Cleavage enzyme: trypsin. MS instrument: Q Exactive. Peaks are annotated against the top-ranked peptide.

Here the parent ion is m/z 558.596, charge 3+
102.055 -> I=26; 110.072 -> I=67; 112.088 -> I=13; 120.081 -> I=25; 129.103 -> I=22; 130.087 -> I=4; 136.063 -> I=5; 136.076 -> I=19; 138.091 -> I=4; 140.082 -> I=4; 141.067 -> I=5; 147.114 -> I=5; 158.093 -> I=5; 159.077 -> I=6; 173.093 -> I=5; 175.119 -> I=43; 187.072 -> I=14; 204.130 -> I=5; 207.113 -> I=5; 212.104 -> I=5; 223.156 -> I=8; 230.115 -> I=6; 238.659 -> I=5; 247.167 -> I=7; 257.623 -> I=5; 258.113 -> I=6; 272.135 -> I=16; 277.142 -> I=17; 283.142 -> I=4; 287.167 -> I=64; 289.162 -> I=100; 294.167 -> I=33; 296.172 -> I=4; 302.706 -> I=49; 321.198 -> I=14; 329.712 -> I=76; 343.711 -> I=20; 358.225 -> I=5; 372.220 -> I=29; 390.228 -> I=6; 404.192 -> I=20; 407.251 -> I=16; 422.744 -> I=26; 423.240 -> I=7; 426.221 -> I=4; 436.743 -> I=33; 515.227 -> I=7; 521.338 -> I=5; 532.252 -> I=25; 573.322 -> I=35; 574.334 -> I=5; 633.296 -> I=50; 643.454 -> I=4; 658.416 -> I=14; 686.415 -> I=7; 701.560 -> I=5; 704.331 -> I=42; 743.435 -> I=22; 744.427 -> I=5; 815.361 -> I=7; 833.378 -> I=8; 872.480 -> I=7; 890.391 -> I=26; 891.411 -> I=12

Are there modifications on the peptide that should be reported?
Yes. What should be reported: phosphorylation on S5.

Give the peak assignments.
175.119: y1, 289.162: y2, 404.192: y3, 532.252: y4, 633.296: y5, 704.331: y6, 833.378: y7, 890.391: y8, 294.167: b2, 407.251: b3, 204.130: b3++, 158.093: y1-NH3, 272.135: y2-NH3, 515.227: y4-NH3, 257.623: y4-H2O++, 258.113: y4-NH3++, 815.361: y7-H2O, 277.142: b2-NH3, 390.228: b3-NH3, 573.322: b5-H3PO4, 287.167: b5-H3PO4++, 686.415: b6-H3PO4, 343.711: b6-H3PO4++, 743.435: b7-H3PO4, 372.220: b7-H3PO4++, 872.480: b8-H3PO4, 436.743: b8-H3PO4++, 159.077: GE-CO internal, 173.093: AT internal, 187.072: GE internal, 212.104: TQ-H2O internal, 230.115: TQ internal, 102.055: immonium E, 110.072: immonium H, 112.088: immonium R-NH3

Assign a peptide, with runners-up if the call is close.
HRLPS[Phospho]IGEATQDNR
Confidence: 99%

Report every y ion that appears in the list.
y1, y2, y3, y4, y5, y6, y7 and y8.

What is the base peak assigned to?
m/z 289.162 = y2; the last 2 residues (NR), charge 1+.

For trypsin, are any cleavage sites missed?
1 skipped, after R2.